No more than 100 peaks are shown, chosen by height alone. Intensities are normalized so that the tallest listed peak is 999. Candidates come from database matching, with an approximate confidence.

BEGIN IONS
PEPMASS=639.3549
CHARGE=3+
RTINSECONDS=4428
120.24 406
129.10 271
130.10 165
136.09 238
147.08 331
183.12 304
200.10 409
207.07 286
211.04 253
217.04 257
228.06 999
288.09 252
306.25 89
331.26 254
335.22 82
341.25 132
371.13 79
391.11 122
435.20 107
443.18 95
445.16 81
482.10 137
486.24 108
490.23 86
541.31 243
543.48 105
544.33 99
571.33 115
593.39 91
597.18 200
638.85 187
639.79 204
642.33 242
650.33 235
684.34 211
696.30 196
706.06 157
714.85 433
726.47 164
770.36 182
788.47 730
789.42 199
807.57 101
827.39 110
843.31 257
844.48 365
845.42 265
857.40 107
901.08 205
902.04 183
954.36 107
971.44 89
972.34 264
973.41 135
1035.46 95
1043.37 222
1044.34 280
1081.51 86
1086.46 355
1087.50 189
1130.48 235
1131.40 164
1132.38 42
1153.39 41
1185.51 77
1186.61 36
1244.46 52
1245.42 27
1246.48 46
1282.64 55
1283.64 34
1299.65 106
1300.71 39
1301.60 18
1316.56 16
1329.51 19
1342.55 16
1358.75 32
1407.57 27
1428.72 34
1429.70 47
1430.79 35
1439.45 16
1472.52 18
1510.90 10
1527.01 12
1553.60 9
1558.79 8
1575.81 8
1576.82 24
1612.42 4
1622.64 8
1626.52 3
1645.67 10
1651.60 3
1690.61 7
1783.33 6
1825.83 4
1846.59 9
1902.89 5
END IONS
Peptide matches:
1. LNIFENVDNSKTPIALK (almost certain, 99%)
Elemental formula: C86H142N22O27 | Monoisotopic mass: 1915.0415 Da | Precursor mass error: +0.7 ppm | Bonds covered: 13 of 16 | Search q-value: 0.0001 | Observed mass: 1915.043 Da | Order taken from the database: L1-N2, P13-I14, A15-L16
Assigned peaks:
  120.24 imm F
  129.10 y1-H2O+
  147.08 y1+
  200.10 a2+
  211.04 b2-NH3+
  228.06 b2+
  331.26 y3+
  341.25 b3+
  486.24 y9++
  541.31 y5+
  593.39 y11++
  642.33 y6+
  650.33 y12++
  706.06 y13-H2O++
  714.85 y13++
  770.36 y7+
  788.47 y14++
  844.48 y15++
  857.40 y8+
  971.44 y9+
  1086.46 y10+
  1087.50 y10+ M+1
  1185.51 y11+
  1186.61 y11+ M+1
  1282.64 y12-NH3+
  1283.64 y12-NH3+ M+1
  1299.65 y12+
  1300.71 y12+ M+1
  1358.75 b12-NH3+
  1428.72 y13+
  1575.81 y14+

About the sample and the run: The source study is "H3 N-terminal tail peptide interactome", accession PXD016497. The sample comes from Xenopus laevis. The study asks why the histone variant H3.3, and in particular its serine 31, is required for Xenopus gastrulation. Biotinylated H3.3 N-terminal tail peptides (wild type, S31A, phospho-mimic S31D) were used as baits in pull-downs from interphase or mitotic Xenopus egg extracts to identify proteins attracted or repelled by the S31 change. The sample: material: egg extract; extract: biotinylated H3.3 N-terminal tail peptide pull-down, streptavidin beads. Proteolysis was carried out with trypsin. The peptide ions were fragmented by HCD; the mass spectrometer was Orbitrap Fusion. Expect fragment mass errors of up to 0.5 m/z.